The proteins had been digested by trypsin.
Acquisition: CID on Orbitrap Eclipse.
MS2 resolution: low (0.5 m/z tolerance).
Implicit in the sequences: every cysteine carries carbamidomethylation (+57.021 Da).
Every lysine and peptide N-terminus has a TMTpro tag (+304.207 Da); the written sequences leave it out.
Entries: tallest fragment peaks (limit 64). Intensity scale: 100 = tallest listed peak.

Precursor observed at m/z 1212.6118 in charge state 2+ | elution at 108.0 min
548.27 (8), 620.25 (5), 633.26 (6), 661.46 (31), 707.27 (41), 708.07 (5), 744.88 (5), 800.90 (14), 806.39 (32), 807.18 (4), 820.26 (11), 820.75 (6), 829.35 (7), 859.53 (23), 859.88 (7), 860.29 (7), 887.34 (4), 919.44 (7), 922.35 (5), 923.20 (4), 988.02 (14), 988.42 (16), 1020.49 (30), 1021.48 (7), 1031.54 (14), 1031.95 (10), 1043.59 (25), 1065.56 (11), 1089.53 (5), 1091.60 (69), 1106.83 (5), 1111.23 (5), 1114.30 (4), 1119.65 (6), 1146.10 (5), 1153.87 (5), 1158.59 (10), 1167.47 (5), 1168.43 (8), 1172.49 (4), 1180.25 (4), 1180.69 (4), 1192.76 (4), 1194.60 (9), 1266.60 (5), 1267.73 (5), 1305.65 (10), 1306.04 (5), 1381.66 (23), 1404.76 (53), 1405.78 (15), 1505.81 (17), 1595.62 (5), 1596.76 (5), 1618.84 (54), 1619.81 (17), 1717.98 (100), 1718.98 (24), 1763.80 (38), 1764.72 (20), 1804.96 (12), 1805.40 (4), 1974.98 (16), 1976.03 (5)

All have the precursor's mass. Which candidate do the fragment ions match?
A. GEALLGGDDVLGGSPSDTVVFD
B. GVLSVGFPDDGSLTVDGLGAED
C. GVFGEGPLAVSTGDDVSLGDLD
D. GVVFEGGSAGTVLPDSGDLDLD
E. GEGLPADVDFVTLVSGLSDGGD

Which one? E, GEGLPADVDFVTLVSGLSDGGD. Matched b and y ions per candidate: 0 for A, 2 for B, 1 for C, 4 for D and 22 for E.

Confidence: 0.99
Explained peaks: b14 1717.98, b13 1618.84, b11 1404.76, y8 707.27, y18 1763.80, y9 806.39, b4 661.46, y11 1020.49, b8 1043.59, b14 13C 1718.98, y14 1381.66, y18 13C 1764.72, b13 13C 1619.81, b12 1505.81, b17 1974.98, b11 13C 1405.78, b15 1804.96, b9 1158.59, b10 1305.65, b3 548.27, y10 919.44, y11 13C 1021.48, b6 829.35, y12 1119.65, a4 633.26, y16 1595.62, y16 13C 1596.76, y13 1266.60, b17 13C 1976.03, y8 13C 708.07, y7 620.25, y13 13C 1267.73